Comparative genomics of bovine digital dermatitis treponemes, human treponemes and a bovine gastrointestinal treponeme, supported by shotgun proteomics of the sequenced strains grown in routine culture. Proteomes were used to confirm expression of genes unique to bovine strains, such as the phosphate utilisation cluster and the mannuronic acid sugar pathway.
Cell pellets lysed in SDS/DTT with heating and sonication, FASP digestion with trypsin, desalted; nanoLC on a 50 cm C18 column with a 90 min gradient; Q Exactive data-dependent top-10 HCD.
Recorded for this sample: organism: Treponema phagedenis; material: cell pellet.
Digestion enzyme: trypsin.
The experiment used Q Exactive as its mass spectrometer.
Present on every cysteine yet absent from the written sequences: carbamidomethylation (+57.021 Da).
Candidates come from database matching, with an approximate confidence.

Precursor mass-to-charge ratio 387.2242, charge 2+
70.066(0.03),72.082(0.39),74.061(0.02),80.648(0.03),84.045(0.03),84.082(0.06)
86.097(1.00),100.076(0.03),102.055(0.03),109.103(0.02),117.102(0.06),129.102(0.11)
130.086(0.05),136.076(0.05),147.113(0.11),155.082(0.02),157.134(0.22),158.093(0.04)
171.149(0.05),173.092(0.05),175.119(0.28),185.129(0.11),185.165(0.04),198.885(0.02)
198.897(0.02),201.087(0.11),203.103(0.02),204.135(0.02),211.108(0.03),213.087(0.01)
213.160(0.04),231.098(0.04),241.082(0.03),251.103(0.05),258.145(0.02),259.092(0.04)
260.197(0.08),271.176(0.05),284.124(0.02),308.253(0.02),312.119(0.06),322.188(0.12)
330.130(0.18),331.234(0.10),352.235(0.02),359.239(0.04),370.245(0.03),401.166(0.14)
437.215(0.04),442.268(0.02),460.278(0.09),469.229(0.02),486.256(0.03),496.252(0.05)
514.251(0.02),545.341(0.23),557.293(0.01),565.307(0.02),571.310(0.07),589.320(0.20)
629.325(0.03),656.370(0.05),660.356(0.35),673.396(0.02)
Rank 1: LAEEALK (0.99)
Elemental formula: C34H60N8O12; Theoretical neutral mass: 772.4331 Da; Error: +1.0 ppm; Protein: Urocanate hydratase (hutU, A0A0B7GRK8); Observed mass: 772.434 Da; Order taken from the database: none
Fragment matches:
84.045 → imm E-H2O
84.082 → imm K-NH3
86.097 → imm L/I
102.055 → imm E
129.102 → y1-H2O
130.086 → y1-NH3
147.113 → y1
157.134 → a2
173.092 → int AE-CO
185.129 → b2
201.087 → int AE
231.098 → int EE-CO
241.082 → int EE-H2O
259.092 → int EE
260.197 → y2
312.119 → int AEE-H2O
330.130 → int AEE
331.234 → y3
401.166 → int AEEA
442.268 → y4-H2O
460.278 → y4
486.256 → a5
514.251 → b5
571.310 → y5-H2O
589.320 → y5
660.356 → y6